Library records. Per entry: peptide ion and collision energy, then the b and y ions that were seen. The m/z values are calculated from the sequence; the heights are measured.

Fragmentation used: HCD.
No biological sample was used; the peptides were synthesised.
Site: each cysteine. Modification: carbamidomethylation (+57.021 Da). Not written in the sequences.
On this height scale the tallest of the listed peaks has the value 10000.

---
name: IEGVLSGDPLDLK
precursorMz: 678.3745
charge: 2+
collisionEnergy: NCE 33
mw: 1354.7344
peaks:
- [147.113, 522, "y1"]
- [243.134, 6514, "b2"]
- [260.197, 1418, "y2"]
- [300.155, 7563, "b3"]
- [375.224, 1152, "y3"]
- [399.224, 2622, "b4"]
- [479.266, 235, "y9^2+"]
- [488.308, 148, "y4"]
- [512.308, 226, "b5"]
- [585.361, 10000, "y5"]
- [599.340, 64, "b6"]
- [700.388, 411, "y6"]
- [757.409, 2593, "y7"]
- [771.388, 151, "b8"]
- [844.441, 6323, "y8"]
- [957.525, 7432, "y9"]
- [1056.594, 474, "y10"]
- [1096.552, 95, "b11"]
- [1113.615, 4270, "y11"]
- [1242.658, 698, "y12"]

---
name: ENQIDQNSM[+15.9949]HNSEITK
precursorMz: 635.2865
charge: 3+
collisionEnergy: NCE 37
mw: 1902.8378
peaks:
- [147.113, 6387, "y1"]
- [244.093, 5957, "b2"]
- [248.160, 10000, "y2"]
- [361.245, 2671, "y3"]
- [372.151, 1530, "b3"]
- [414.714, 1423, "y7^2+"]
- [488.232, 636, "y8^2+"]
- [490.287, 707, "y4"]
- [531.748, 1164, "y9^2+"]
- [577.319, 2175, "y5"]
- [588.769, 1725, "y10^2+"]
- [652.799, 1150, "y11^2+"]
- [691.362, 3901, "y6"]
- [710.312, 3799, "y12^2+"]
- [766.854, 1233, "y13^2+"]
- [828.421, 4746, "y7"]
- [975.456, 490, "y8"]
- [1062.488, 1192, "y9"]
- [1176.531, 1372, "y10"]

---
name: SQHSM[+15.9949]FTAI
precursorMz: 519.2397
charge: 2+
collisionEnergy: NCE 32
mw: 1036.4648
peaks:
- [132.102, 10000, "y1"]
- [203.139, 6265, "y2"]
- [216.098, 948, "b2"]
- [294.116, 838, "b5^2+"]
- [304.187, 325, "y3"]
- [353.157, 2106, "b3"]
- [367.650, 520, "b6^2+"]
- [418.174, 2091, "b7^2+"]
- [440.189, 2169, "b4"]
- [453.692, 975, "b8^2+"]
- [587.224, 4148, "b5"]
- [734.293, 3091, "b6"]
- [835.340, 2900, "b7"]
- [906.377, 2620, "b8"]

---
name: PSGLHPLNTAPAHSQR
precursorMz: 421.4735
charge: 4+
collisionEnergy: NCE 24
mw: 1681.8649
peaks:
- [175.119, 340, "y1"]
- [185.092, 519, "b2"]
- [242.114, 109, "b3"]
- [246.632, 804, "b5^2+"]
- [264.138, 1627, "y4^2+"]
- [295.158, 444, "b6^2+"]
- [303.178, 245, "y2"]
- [348.183, 2491, "y6^2+"]
- [351.700, 1206, "b7^2+"]
- [355.198, 334, "b4"]
- [383.701, 621, "y7^2+"]
- [390.210, 2512, "y3"]
- [397.879, 10000, "y11^3+"]
- [408.722, 484, "b8^2+"]
- [431.895, 1150, "b13^3+"]
- [434.225, 483, "y8^2+"]
- [443.565, 629, "y12^3+"]
- [459.246, 1143, "b9^2+"]
- [460.905, 162, "b14^3+"]
- [481.260, 276, "y13^3+"]
- [491.247, 3726, "y9^2+"]
- [492.257, 3657, "b5"]
- [494.764, 1111, "b10^2+"]
- [500.267, 2754, "y14^3+"]
- [527.268, 1296, "y4"]
- [529.278, 8398, "y15^3+"]
- [543.291, 371, "b11^2+"]
- [547.789, 682, "y10^2+"]
- [578.809, 409, "b12^2+"]
- [596.315, 1832, "y11^2+"]
- [598.306, 619, "y5"]
- [695.358, 2600, "y6"]
- [766.395, 218, "y7"]
- [988.521, 214, "b10"]

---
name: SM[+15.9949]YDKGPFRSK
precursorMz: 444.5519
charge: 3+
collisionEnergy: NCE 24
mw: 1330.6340
peaks:
- [147.113, 987, "y1"]
- [235.075, 1210, "b2"]
- [346.198, 683, "y6^2+"]
- [410.245, 1454, "y7^2+"]
- [467.759, 1041, "y8^2+"]
- [549.291, 10000, "y9^2+"]
- [622.808, 986, "y10^2+"]
- [634.367, 490, "y5"]
- [691.389, 812, "y6"]

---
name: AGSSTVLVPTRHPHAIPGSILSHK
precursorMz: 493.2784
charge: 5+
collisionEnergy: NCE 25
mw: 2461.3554
peaks:
- [129.066, 3552, "b2"]
- [147.113, 786, "y1"]
- [216.098, 1246, "b3"]
- [242.648, 1114, "y4^2+"]
- [284.172, 673, "y2"]
- [299.190, 698, "y5^2+"]
- [342.706, 438, "y6^2+"]
- [371.204, 2932, "y3"]
- [419.575, 2032, "y12^3+"]
- [419.743, 4595, "y8^2+"]
- [476.285, 477, "y9^2+"]
- [484.288, 6396, "y4"]
- [503.246, 432, "b6"]
- [511.803, 406, "y10^2+"]
- [580.333, 1199, "y11^2+"]
- [583.329, 10000, "y16^3+"]
- [597.372, 599, "y5"]
- [616.352, 3042, "y17^3+"]
- [628.859, 850, "y12^2+"]
- [654.046, 3835, "y18^3+"]
- [687.069, 2637, "y19^3+"]
- [720.752, 2151, "y20^3+"]
- [741.425, 558, "y7"]
- [749.762, 1584, "y21^3+"]
- [812.950, 591, "b16^2+"]
- [838.478, 2529, "y8"]
- [874.489, 1301, "y16^2+"]

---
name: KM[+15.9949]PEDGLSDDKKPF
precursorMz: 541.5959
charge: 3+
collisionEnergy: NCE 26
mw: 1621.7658
peaks:
- [166.086, 423, "y1"]
- [260.168, 891, "y4^2+"]
- [263.139, 2849, "y2"]
- [276.138, 2301, "b2"]
- [317.682, 1746, "y5^2+"]
- [337.644, 262, "b6^2+"]
- [375.195, 711, "y6^2+"]
- [391.234, 514, "y3"]
- [394.186, 330, "b7^2+"]
- [418.711, 3091, "y7^2+"]
- [437.702, 565, "b8^2+"]
- [475.253, 199, "y8^2+"]
- [502.233, 201, "b4"]
- [503.764, 2385, "y9^2+"]
- [519.329, 528, "y4"]
- [561.277, 447, "y10^2+"]
- [616.777, 334, "b11^2+"]
- [617.260, 1083, "b5"]
- [634.356, 557, "y5"]
- [674.325, 10000, "y12^2+"]
- [680.824, 1760, "b12^2+"]
- [729.351, 319, "b13^2+"]
- [747.843, 3645, "y13^2+"]
- [749.383, 835, "y6"]
- [787.365, 1431, "b7"]
- [836.415, 1826, "y7"]
- [989.424, 274, "b9"]
- [1006.520, 149, "y9"]
- [1104.451, 269, "b10"]
- [1232.546, 176, "b11"]

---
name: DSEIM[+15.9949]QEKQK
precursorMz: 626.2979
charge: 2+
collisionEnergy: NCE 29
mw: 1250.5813
peaks:
- [147.113, 5039, "y1"]
- [203.066, 3352, "b2"]
- [275.171, 2351, "y2"]
- [332.109, 10000, "b3"]
- [403.266, 4048, "y3"]
- [404.205, 755, "y6^2+"]
- [445.193, 3308, "b4"]
- [460.747, 6338, "y7^2+"]
- [525.268, 4194, "y8^2+"]
- [532.309, 2327, "y4"]
- [568.784, 9287, "y9^2+"]
- [592.228, 891, "b5"]
- [660.367, 4639, "y5"]
- [720.287, 856, "b6"]
- [807.403, 9917, "y6"]
- [849.329, 2028, "b7"]
- [920.487, 5850, "y7"]
- [1049.530, 1814, "y8"]
- [1105.483, 1519, "b9"]

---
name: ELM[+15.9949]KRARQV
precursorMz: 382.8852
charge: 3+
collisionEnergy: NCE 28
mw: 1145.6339
peaks:
- [118.086, 305, "y1"]
- [243.134, 321, "b2"]
- [315.196, 4057, "y5^2+"]
- [379.243, 8471, "y6^2+"]
- [402.246, 692, "y3"]
- [451.255, 1242, "b7^2+"]
- [452.761, 10000, "y7^2+"]
- [473.283, 1349, "y4"]
- [509.303, 4426, "y8^2+"]
- [515.285, 3593, "b8^2+"]

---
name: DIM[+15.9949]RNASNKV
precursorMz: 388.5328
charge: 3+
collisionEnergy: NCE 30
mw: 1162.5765
peaks:
- [118.086, 1903, "y1"]
- [229.118, 2600, "b2"]
- [246.181, 5103, "y2"]
- [259.650, 188, "y5^2+"]
- [266.631, 428, "b4^2+"]
- [323.652, 624, "b5^2+"]
- [359.171, 502, "b6^2+"]
- [360.224, 1965, "y3"]
- [376.154, 299, "b3"]
- [394.722, 1882, "y7^2+"]
- [447.256, 4148, "y4"]
- [468.240, 10000, "y8^2+"]
- [518.293, 1221, "y5"]
- [524.782, 571, "y9^2+"]
- [532.255, 714, "b4"]
- [632.336, 506, "y6"]
- [646.298, 1879, "b5"]
- [717.335, 320, "b6"]
- [804.367, 273, "b7"]
- [918.410, 215, "b8"]